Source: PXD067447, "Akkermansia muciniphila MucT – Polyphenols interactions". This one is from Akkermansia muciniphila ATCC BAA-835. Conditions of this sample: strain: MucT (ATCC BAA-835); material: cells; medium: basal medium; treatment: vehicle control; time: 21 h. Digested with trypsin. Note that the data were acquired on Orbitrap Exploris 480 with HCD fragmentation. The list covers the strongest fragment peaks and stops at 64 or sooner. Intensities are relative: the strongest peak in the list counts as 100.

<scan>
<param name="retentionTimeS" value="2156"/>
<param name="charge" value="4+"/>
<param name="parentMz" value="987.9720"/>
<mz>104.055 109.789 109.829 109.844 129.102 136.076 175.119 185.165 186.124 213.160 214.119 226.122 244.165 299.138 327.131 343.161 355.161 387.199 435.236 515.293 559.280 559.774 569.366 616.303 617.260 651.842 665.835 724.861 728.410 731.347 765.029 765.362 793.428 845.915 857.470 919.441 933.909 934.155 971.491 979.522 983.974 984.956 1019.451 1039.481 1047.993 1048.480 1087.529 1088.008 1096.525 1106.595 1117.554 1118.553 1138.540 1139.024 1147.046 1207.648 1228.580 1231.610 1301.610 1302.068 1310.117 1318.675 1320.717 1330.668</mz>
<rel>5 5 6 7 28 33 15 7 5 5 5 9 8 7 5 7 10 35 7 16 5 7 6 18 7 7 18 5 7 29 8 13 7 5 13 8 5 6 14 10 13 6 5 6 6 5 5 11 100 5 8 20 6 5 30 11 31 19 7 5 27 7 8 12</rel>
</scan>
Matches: {"VLKLDSSNMENVYYTPQEFDEQSLFNENVKPDR": "99%"}
Mods: none | Formula: C173H262N44O60S | Mass error: +1.7 ppm | Source protein: site-specific DNA-methyltransferase (adenine-specific) (Amuc_1521, B2ULF5) | Residues: 505-537 | Order taken from the database: V1-L2, K3-D5, S6-N8, M9-E10, D20-Q22, S23-L24, N26-E27, N28-V29, P31-D32
Ion assignments:
175.119  y(1)+
387.199  y(3)+
515.293  y(4)+
728.410  y(6)+
971.491  y(8)+
1118.553  y(9)+
559.774  y(9)++
1318.675  y(11)+
845.915  y(14)++
919.441  y(15)++
983.974  y(16)++
1047.993  y(17)++
1096.525  y(18)++
731.347  y(18)+++
1147.046  y(19)++
765.029  y(19)+++
1228.580  y(20)++
1310.117  y(21)++
213.160  b(2)+
569.366  b(5)+
857.470  b(8)+
1117.554  b(10)+
559.280  b(10)++
1231.610  b(11)+
616.303  b(11)++
1330.668  b(12)+
665.835  b(12)++
1039.481  y(17)-NH3++
1087.529  y(18)-H2O++
1088.008  y(18)-NH3++
1138.540  y(19)-NH3++
1301.610  y(21)-NH3++
185.165  a(2)+
186.124  int(NV-CO)
214.119  int(NV)
343.161  int(ENV)
355.161  int(PQE)
617.260  int(PQEFD)
104.055  imm. M
136.076  imm. Y
765.362  y(19)+++ 13C